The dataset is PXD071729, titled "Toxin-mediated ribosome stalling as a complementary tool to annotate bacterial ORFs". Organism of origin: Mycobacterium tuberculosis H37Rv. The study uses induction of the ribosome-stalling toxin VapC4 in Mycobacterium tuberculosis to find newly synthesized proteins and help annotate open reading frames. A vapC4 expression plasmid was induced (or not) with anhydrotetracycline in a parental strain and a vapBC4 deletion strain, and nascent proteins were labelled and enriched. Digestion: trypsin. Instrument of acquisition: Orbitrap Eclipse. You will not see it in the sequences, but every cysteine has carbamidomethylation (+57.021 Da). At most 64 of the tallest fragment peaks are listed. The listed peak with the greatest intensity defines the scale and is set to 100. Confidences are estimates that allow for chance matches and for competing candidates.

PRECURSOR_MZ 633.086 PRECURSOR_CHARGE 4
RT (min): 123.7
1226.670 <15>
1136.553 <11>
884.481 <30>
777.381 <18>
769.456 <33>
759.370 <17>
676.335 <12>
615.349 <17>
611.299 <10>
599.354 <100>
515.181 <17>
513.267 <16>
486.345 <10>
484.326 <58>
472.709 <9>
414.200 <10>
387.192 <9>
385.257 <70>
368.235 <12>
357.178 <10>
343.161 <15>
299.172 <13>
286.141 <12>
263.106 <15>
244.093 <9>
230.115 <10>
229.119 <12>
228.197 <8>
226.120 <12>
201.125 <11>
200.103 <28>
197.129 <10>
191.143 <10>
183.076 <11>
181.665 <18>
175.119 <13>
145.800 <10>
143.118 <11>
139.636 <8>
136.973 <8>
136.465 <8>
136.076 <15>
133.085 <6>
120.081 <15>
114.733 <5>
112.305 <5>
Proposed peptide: AQVDVYTLANEVTAGLDGLDVPLR
Posterior probability: 99%
Modifications: none
Molecular formula: C111H181N29O38
Calculated monoisotopic mass: 2528.3122 Da
Intensity explained: 72%
Bond coverage: 13 of 23
Source protein: 4-hydroxy-3-methylbut-2-en-1-yl diphosphate synthase (flavodoxin) (ispG, P9WKG3)
Residues: 286-309
Organism: Mycobacterium tuberculosis
Residues whose order the peaks leave open: A1-Q2, L8-V12, T13-L16, G18-L19, P22-L23
What each peak is: y1+ +R at 175.119; y3+ +PL at 385.257; y4+ +V at 484.326; y5+ +D at 599.354; y7+ +GL at 769.456; y8+ +D at 884.481; y12+ at 1226.670; b2+ +AQ at 200.103; b3+ +V at 299.172; b4+ +D at 414.200; b5+ +V at 513.267; b6+ +Y at 676.335; b7+ +T at 777.381; y3-NH3+ at 368.235; b2-NH3+ at 183.076; b7-H2O+ at 759.370; internal VP at 197.129; internal VT at 201.125; internal EV at 229.119; internal TAG at 230.115; internal NE at 244.093; internal GLD at 286.141; internal QVD at 343.161; internal AGLD at 357.178; immonium Y at 136.076